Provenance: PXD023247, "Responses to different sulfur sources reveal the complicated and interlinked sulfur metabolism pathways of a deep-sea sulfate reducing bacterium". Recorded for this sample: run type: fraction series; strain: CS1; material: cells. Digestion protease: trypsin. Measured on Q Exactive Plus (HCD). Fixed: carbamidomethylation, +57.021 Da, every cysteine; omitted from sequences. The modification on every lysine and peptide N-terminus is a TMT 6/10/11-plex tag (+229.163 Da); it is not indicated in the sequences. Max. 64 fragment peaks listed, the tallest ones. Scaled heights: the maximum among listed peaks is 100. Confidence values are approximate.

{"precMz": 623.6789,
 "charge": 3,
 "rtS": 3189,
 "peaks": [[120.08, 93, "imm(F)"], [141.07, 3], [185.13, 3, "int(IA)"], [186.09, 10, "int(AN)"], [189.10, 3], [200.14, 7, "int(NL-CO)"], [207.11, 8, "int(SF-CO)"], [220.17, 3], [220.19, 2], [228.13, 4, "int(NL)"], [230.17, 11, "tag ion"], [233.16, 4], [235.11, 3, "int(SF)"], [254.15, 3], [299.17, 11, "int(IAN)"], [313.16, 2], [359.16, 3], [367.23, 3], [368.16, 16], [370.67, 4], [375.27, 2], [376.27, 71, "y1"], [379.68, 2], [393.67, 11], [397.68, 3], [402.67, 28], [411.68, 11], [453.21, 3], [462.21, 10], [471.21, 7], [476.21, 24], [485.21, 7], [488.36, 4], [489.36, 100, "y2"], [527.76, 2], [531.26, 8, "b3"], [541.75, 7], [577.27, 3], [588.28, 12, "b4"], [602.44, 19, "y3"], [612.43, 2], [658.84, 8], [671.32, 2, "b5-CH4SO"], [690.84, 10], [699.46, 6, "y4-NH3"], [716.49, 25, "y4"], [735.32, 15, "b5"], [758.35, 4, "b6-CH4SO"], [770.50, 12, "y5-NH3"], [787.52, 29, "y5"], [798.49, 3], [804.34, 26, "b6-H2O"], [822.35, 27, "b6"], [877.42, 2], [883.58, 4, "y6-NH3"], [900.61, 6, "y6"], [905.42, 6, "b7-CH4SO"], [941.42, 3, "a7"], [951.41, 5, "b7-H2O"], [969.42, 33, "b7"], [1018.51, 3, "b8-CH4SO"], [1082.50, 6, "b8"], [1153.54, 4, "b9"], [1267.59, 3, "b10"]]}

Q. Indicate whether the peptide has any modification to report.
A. Reportable modification: yes; oxidation on M5.

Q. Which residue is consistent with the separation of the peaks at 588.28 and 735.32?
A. The match is methionine (M) with oxidation: gap 147.04, residue mass 147.04.

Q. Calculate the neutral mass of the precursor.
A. The calculation (m/z − 1.00728) × 3 returns 1868.015 Da.

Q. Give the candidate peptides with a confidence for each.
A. GEDGM[+15.9949]SFIANLLK
Match confidence: very strong

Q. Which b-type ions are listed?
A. b3, b4, b5, b6, b7, b8, b9 and b10.

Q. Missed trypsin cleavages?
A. There are none.

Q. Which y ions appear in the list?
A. y1, y2, y3, y4, y5 and y6.